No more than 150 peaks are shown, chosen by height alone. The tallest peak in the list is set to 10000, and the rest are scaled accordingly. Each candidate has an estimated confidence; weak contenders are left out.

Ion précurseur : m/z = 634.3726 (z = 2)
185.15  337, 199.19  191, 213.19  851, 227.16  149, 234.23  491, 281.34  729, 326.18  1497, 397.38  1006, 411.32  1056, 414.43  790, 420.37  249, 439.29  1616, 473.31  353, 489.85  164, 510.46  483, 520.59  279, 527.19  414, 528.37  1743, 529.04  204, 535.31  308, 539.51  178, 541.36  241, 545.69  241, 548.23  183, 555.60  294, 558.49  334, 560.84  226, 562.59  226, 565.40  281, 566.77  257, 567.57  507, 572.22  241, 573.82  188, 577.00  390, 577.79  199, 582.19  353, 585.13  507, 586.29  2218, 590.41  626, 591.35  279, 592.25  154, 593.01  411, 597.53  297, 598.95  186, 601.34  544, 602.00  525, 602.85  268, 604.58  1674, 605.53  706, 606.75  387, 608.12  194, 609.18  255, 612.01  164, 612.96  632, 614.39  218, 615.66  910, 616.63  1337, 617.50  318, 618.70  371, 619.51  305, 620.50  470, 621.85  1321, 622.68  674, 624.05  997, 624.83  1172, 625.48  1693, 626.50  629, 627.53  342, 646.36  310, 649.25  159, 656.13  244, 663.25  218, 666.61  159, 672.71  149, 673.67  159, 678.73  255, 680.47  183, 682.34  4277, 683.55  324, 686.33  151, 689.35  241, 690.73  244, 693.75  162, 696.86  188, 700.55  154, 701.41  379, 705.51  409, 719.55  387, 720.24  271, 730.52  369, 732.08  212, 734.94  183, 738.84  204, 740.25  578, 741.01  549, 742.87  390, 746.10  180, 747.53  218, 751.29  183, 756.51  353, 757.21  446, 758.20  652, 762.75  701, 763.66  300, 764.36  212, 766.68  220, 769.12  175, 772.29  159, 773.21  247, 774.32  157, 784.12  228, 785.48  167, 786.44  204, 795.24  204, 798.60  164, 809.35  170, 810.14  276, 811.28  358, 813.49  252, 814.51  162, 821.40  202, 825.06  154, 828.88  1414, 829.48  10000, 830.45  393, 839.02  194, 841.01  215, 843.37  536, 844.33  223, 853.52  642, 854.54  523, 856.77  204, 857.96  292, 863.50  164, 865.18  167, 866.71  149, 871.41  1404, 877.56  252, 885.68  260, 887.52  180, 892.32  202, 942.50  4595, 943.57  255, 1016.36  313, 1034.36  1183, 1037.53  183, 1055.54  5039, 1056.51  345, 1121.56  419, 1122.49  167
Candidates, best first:
#1 VLLLFN[Deamidated]GIYSK, confident, 99%
Calculated mass: 1266.7224 Da
Error: +6.5 ppm
Intensity explained: 48%
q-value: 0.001
Precursor neutral mass: 1266.731 Da
Annotated peaks: 234.23 = y2, 397.38 = y3, 682.34 = y6, 829.48 = y7, 942.50 = y8, 1055.54 = y9, 528.37 = y9^2+, 213.19 = b2, 326.18 = b3, 439.29 = b4, 586.29 = b5, 701.41 = b6, 871.41 = b8, 1034.36 = b9, 1121.56 = b10, 853.52 = b8-H2O, 185.15 = a2, 411.32 = a4, 625.48 = p-H2O^2+, 830.45 = y7 13C, 943.57 = y8 13C, 1056.51 = y9 13C, 1122.49 = b10 13C

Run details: Species listed for the study: Bathymodiolus thermophilus and Bathymodiolus azoricus. Sample conditions: material: gill tissue. The proteins were cleaved with trypsin. Fragments were measured at unit resolution, so match them within 0.5 m/z.